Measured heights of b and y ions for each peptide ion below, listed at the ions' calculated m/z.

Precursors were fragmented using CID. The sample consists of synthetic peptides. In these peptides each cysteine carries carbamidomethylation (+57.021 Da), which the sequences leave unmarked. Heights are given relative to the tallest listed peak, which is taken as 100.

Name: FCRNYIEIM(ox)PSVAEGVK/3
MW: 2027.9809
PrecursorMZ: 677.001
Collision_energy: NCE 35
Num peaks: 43
232.607 1 b3++
246.181 1 y2+
252.145 1 y5++
289.629 1 b4++
303.203 2 y3+
308.106 1 b2+
345.195 1 y7++
371.160 1 b5++
393.721 15 y8++
427.703 2 b6++
432.245 1 y4+
464.207 2 b3+
467.239 12 y9++
492.224 10 b7++
503.282 5 y5+
523.781 19 y10++
548.766 18 b8++
578.250 3 b4+
588.302 4 y11++
602.351 6 y6+
622.284 64 b9++
644.844 13 y12++
670.810 6 b10++
689.383 3 y7+
714.326 3 b11++
726.376 1 y13++
741.314 5 b5+
783.398 2 y14++
786.436 100 y8+
799.379 4 b13++
854.398 9 b6+
861.448 4 y15++
863.900 6 b14++
892.411 2 b15++
933.471 24 y9+
941.945 7 b16++
983.440 17 b7+
1046.555 6 y10+
1096.524 5 b8+
1175.598 4 y11+
1243.560 7 b9+
1427.645 1 b11+
1526.713 1 b12+

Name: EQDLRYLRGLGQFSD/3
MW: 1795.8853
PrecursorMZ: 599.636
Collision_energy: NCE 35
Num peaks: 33
221.077 38 y2+
258.108 1 b2+
368.145 24 y3+
373.135 2 b3+
403.196 1 b6++
440.220 2 y8++
486.219 3 b4+
496.204 4 y4+
496.762 4 y9++
537.788 12 b8++
553.225 11 y5+
566.299 5 b9++
578.293 22 y10++
622.841 20 b10++
642.321 10 b5+
651.352 7 b11++
656.344 7 y11++
666.309 3 y6+
712.886 7 y12++
715.381 53 b12++
723.331 6 y7+
770.399 26 y13++
788.915 100 b13++
805.384 1 b6+
832.431 55 b14++
834.429 3 y14++
879.432 5 y8+
918.468 1 b7+
992.516 1 y9+
1074.569 1 b8+
1155.579 1 y10+
1244.675 1 b10+
1539.791 1 y13+

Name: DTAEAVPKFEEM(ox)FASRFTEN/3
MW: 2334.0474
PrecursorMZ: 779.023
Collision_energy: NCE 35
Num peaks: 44
262.103 3 y2+
288.119 1 b3+
363.151 4 y3+
377.180 1 y6++
412.698 1 y7++
417.162 3 b4+
480.245 1 b9++
486.233 2 y8++
488.199 6 b5+
510.219 6 y4+
559.750 3 y9++
587.267 15 b6+
609.288 2 b11++
624.272 1 y10++
666.321 8 y5+
682.806 7 b12++
684.320 3 b7+
688.793 2 y11++
753.353 15 y6+
756.340 14 b13++
762.327 10 y12++
791.858 6 b14++
812.415 1 b8+
824.390 7 y7+
826.375 4 y13++
835.374 6 b15++
874.901 52 y14++
913.425 30 b16++
924.435 17 y15++
959.954 23 y16++
971.458 4 y8+
986.959 47 b17++
1024.475 11 y17++
1037.483 62 b18++
1059.994 11 y18++
1088.526 1 b10+
1102.004 100 b19++
1110.518 1 y19++
1118.494 1 y9+
1217.568 2 b11+
1247.536 1 y10+
1364.604 1 b12+
1376.579 1 y11+
1511.672 1 b13+

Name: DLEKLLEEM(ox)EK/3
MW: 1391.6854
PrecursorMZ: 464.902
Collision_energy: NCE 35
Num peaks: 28
147.113 1 y1+
212.099 1 y3++
229.118 14 b2+
276.155 2 y2+
276.620 2 y4++
300.174 2 b5++
341.142 4 y5++
356.716 3 b6++
358.161 2 b3+
397.684 5 y6++
421.237 5 b7++
423.191 3 y3+
454.226 2 y7++
486.256 2 b4+
518.273 12 y8++
552.233 9 y4+
559.276 2 b9++
582.794 100 y9++
599.340 6 b5+
623.797 1 b10++
639.336 4 y10++
681.276 12 y5+
712.424 3 b6+
794.360 1 y6+
841.467 1 b7+
907.444 1 y7+
1035.539 1 y8+
1117.545 1 b9+

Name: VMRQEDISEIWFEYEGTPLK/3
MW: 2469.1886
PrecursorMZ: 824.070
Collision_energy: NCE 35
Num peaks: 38
258.142 6 b4++
258.163 6 y5++
260.197 13 y2+
357.250 92 y3+
387.217 1 b3+
404.216 2 y7++
436.718 7 b7++
458.297 67 y4+
468.737 5 y8++
480.234 8 b8++
515.276 38 b4+
515.319 38 y5+
542.271 1 y9++
635.311 14 y10++
644.318 34 b5+
644.361 34 y6+
691.853 13 y11++
694.337 71 b11++
756.374 2 y12++
759.345 14 b6+
767.872 60 b12++
807.425 100 y7+
832.393 8 b13++
856.432 8 y14++
872.429 20 b7+
913.925 31 b14++
913.946 31 y15++
936.467 48 y8+
959.461 5 b8+
978.446 59 b15++
978.467 59 y16++
1042.497 4 y17++
1083.536 47 y9+
1088.504 36 b9+
1201.588 60 b10+
1269.615 19 y10+
1382.699 1 y11+
1387.667 15 b11+

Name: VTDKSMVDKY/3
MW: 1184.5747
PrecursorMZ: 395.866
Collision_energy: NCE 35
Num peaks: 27
182.081 4 y1+
201.123 12 b2+
213.105 1 y3++
222.626 1 b4++
262.639 4 y4++
266.142 1 b5++
310.176 4 y2+
316.150 1 b3+
328.160 2 y5++
331.663 3 b6++
371.676 1 y6++
381.197 4 b7++
425.203 9 y3+
435.723 4 y7++
438.710 1 b8++
444.245 2 b4+
493.237 76 y8++
502.758 1 b9++
524.271 10 y4+
531.277 1 b5+
543.760 100 y9++
655.312 1 y5+
662.318 4 b6+
742.344 2 y6+
761.386 1 b7+
870.439 1 y7+
876.413 1 b8+

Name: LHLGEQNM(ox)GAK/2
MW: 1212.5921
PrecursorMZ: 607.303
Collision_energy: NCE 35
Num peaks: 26
218.150 1 y2+
251.150 63 b2+
275.171 1 y3+
332.658 1 y6++
339.682 1 b6++
364.234 40 b3+
397.179 1 y7++
421.256 2 b4+
422.207 2 y4+
425.690 1 y8++
470.221 1 b8++
482.232 1 y9++
498.732 1 b9++
534.251 1 b10++
536.250 4 y5+
550.761 41 y10++
664.308 7 y6+
678.357 4 b6+
792.400 1 b7+
793.351 7 y7+
850.372 68 y8+
939.435 2 b8+
963.456 100 y9+
996.457 1 b9+
1067.494 5 b10+
1100.515 1 y10+

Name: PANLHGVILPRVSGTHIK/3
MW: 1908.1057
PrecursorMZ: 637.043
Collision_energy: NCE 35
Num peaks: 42
199.132 2 y3++
260.197 5 y2+
267.145 1 b5++
278.166 1 y5++
283.140 17 b3+
345.190 2 b7++
371.216 2 y7++
396.224 9 b4+
397.256 4 y3+
449.267 2 y8++
458.274 5 b9++
498.303 8 y4+
533.283 17 b5+
554.335 12 y10++
555.325 5 y5+
584.851 16 b11++
590.305 9 b6+
610.877 17 y11++
642.357 1 y6+
660.411 11 y12++
688.922 43 y13++
689.373 45 b7+
706.412 4 b14++
741.425 10 y7+
756.936 8 b15++
757.452 100 y14++
802.457 8 b8+
813.994 26 y15++
825.465 63 b16++
871.015 15 y16++
882.007 18 b17++
897.526 8 y8+
906.534 8 y17++
915.541 6 b9+
994.579 3 y9+
1012.594 5 b10+
1107.663 2 y10+
1168.695 1 b11+
1220.747 1 y11+
1267.763 1 b12+
1319.816 1 y12+
1376.837 1 y13+

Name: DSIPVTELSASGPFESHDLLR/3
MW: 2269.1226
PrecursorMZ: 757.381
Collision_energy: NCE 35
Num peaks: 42
258.661 1 y4++
288.203 1 y2+
316.150 1 b3+
327.190 1 y5++
370.706 1 y6++
401.287 1 y3+
413.203 1 b4+
435.227 1 y7++
512.271 1 b5+
516.314 1 y4+
557.288 1 y9++
585.799 3 y10++
613.319 1 b6+
629.315 2 y11++
664.833 1 y12++
708.349 3 y13++
740.405 1 y6+
742.362 1 b7+
764.891 1 y14++
829.413 2 y15++
855.446 1 b8+
869.448 1 y7+
879.936 6 y16++
929.471 2 y17++
935.429 1 b18++
942.478 1 b9+
977.997 100 y18++
991.971 1 b19++
1013.515 1 b10+
1016.516 1 y8+
1034.539 1 y19++
1048.513 1 b20++
1078.055 1 y20++
1100.547 1 b11+
1113.569 1 y9+
1157.568 1 b12+
1170.590 1 y10+
1254.621 1 b13+
1257.622 1 y11+
1328.659 1 y12+
1415.691 1 y13+
1530.732 1 b15+

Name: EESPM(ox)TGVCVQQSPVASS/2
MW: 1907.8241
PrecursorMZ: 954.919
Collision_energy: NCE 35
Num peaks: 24
346.124 2 b3+
443.177 1 b4+
460.240 12 y5+
547.272 12 y6+
590.213 2 b5+
675.331 10 y7+
691.260 4 b6+
748.282 3 b7+
803.389 34 y8+
847.350 100 b8+
902.458 40 y9+
1007.381 11 b9+
1062.488 97 y10+
1106.449 33 b10+
1161.557 5 y11+
1218.578 7 y12+
1234.508 13 b11+
1319.626 7 y13+
1362.566 22 b12+
1449.599 19 b13+
1546.651 1 b14+
1563.714 7 y15+
1645.720 6 b15+
1716.757 1 b16+

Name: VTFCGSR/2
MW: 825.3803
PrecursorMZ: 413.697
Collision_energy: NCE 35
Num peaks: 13
175.119 27 y1+
201.123 30 b2+
240.105 2 y4++
262.151 40 y2+
313.639 39 y5++
319.172 10 y3+
364.163 16 y6++
479.203 18 y4+
508.222 4 b4+
565.244 31 b5+
626.271 100 y5+
652.276 55 b6+
727.319 13 y6+

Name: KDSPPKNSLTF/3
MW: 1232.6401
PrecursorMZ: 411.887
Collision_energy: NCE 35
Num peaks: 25
166.084 32 b3++
166.086 32 y1+
244.129 2 b2+
263.137 1 b5++
267.134 13 y2+
327.184 2 b6++
331.161 3 b3+
355.198 1 y6++
380.218 2 y3+
384.206 6 b7++
403.724 9 y7++
427.722 2 b8++
428.214 2 b4+
452.250 1 y8++
467.250 1 y4+
484.264 27 b9++
495.766 1 y9++
534.788 100 b10++
553.280 1 y10++
581.293 1 y5+
653.362 1 b6+
709.388 1 y6+
767.405 1 b7+
806.441 1 y7+
903.493 1 y8+

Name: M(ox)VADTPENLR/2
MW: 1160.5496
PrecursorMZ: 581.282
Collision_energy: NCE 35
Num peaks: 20
175.119 6 y1+
247.111 35 b2+
288.203 7 y2+
314.674 2 y5++
318.148 35 b3+
402.246 5 y3+
433.175 21 b4+
458.230 1 y8++
507.764 1 y9++
531.289 2 y4+
534.223 33 b5+
628.341 76 y5+
631.276 1 b6+
729.389 36 y6+
760.318 3 b7+
844.416 60 y7+
874.361 2 b8+
915.453 100 y8+
987.445 3 b9+
1014.521 2 y9+